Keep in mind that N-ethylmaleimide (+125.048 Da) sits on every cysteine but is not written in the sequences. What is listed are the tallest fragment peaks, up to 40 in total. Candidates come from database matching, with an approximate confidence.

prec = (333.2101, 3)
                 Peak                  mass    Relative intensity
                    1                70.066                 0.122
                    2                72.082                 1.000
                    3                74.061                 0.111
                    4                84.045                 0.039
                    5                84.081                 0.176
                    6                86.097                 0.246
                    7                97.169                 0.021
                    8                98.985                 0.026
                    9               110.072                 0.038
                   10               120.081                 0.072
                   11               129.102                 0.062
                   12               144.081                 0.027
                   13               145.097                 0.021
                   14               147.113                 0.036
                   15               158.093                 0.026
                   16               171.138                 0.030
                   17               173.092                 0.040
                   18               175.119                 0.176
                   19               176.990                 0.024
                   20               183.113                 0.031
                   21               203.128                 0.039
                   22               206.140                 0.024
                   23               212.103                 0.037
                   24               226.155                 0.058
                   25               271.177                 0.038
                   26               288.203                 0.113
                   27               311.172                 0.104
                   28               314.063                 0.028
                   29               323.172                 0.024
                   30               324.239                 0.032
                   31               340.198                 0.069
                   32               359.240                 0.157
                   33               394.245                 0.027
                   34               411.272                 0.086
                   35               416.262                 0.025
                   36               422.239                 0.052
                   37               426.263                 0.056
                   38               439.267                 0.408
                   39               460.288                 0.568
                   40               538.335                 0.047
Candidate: KPNVVTALR 0.99
Formula: C44H80N14O12; Monoisotopic mass: 996.6080 Da; Intensity explained: 87%; Bonds covered: 7 of 8; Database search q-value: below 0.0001
Ion assignments:
  175.12 y1
  288.20 y2
  359.24 y3
  460.29 y4
  226.16 b2
  340.20 b3
  439.27 b4
  538.34 b5
  158.09 y1-NH3
  271.18 y2-NH3
  426.26 y8-H2O++
  323.17 b3-NH3
  422.24 b4-NH3
  411.27 a4
  145.10 internal TA-CO
  173.09 internal TA
  212.10 internal PN
  311.17 internal PNV
  70.07 imm. P
  72.08 imm. V
  74.06 imm. T
  84.08 imm. K-NH3
  86.10 imm. L/I

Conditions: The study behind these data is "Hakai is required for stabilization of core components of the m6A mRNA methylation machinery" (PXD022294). Sample organism: Drosophila melanogaster. Recorded for this sample: strain: S2R+; material: cells; genotype: control knockdown (lacZ dsRNA). The digestion used trypsin. Instrument = Q Exactive Plus; fragmentation = HCD.